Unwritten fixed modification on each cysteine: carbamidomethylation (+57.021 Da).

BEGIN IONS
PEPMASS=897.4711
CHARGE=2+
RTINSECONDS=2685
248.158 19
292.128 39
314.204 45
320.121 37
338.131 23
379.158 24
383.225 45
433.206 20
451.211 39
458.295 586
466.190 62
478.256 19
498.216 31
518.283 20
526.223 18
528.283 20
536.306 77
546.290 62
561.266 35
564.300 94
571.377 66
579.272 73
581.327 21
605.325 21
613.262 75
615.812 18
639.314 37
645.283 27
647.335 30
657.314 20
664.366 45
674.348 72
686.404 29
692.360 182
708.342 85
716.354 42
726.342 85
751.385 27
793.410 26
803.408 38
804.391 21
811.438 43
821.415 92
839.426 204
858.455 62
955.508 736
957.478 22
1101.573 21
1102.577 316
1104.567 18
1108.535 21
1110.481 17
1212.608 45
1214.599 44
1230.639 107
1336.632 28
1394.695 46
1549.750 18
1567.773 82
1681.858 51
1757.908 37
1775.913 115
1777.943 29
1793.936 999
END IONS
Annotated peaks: y2 248.158 | int YQ 292.128 | b3 314.204 | int SSY-H2O 320.121 | int SSY 338.131 | int SYQ 379.158 | b4-H2O 383.225 | y4 458.295 | int SSYQ 466.190 | y9²⁺ 478.256 | int PGDDI 498.216 | int SYQF 526.223 | a5 536.306 | b5-H2O 546.290 | b5 564.300 | y5 571.377 | y11²⁺ 615.812 | a6 664.366 | b6-H2O 674.348 | y6 686.404 | b6 692.360 | b7-H2O 821.415 | b7 839.426 | y8 858.455 | y9 955.508 | y10 1102.577 | b10 1108.535 | y11-H2O 1212.608 | y11 1230.639 | b12 1336.632 | y14-H2O 1549.750 | y14 1567.773
Match: LLSSYQFPGDDIPITK (confidence 0.99)
Modifications: none | Formula: C83H128N18O26 | Calculated monoisotopic mass: 1792.9247 Da | Cleavages seen: 10 of 15 | Protein's organism: Caulobacter vibrioides | Observed mass: 1792.928 Da | Stretches of unproven order: S4-Y5, G9-D10, P13-I14, T15-K16

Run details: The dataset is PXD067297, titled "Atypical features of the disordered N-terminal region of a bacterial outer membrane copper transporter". Source organism: Caulobacter vibrioides NA1000. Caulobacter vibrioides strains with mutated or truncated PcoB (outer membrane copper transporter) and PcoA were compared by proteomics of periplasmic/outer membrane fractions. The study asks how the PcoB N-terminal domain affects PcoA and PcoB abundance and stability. Conditions of this sample: strain: NA1000; medium: PYE. Protein digestion was performed with trypsin. Data acquired on timsTOF Pro.